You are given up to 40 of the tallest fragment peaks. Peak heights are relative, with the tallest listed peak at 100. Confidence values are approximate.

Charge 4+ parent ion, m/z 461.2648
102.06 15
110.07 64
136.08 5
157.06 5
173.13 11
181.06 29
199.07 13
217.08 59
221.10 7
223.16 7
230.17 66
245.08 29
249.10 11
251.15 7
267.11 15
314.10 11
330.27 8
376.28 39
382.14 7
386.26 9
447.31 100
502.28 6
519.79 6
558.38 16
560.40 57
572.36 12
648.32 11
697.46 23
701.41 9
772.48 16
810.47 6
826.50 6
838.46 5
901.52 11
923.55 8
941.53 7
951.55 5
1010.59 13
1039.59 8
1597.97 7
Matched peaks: imm. E (102.06), imm. H (110.07), a2 (217.08), int HL-CO (223.16), cleaved tag (230.17), b2 (245.08), int EH-H2O (249.10), int HL (251.15), int EH (267.11), b3-H2O (314.10), y1 (376.28), int DEH (382.14), y2 (447.31), int SLK(tmt) (558.38), y3 (560.40), int K(tmt)VD (572.36), y4 (697.46), int K(tmt)VDE (701.41), y5 (826.50), b6 (901.52), y6 (941.53), y10 (1597.97)
Peptide call: DESLK(tmt)VDEHLAK(tmt) [near certain]
PTMs: a TMT 6/10/11-plex tag on K5 and a TMT 6/10/11-plex tag on K12
Mass error: +0.0 ppm
Intensity explained: 77%
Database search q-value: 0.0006
From protein: Annexin A3 (ANXA3, P12429)
Position in protein: 165-176
Protein's organism: Homo sapiens
Precursor neutral mass: 1841.030 Da
Stretches of unproven order: D1-E2, S3-V6

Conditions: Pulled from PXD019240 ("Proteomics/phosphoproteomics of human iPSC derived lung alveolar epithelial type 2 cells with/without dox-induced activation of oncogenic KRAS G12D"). The sample was obtained from Homo sapiens. The sample: strain: iPSC line with NKX2-1 GFP and SFTPC tdTomato reporters; material: iPSC-derived alveolar epithelial type 2 cells; genotype: doxycycline-inducible KRAS G12D in AAVS1; extract: whole proteome; tmt mix: doxycycline vs vehicle. Cleavage enzyme: trypsin. These spectra were measured on Q Exactive HF-X. Note that fragments of known charge are reported as if singly charged.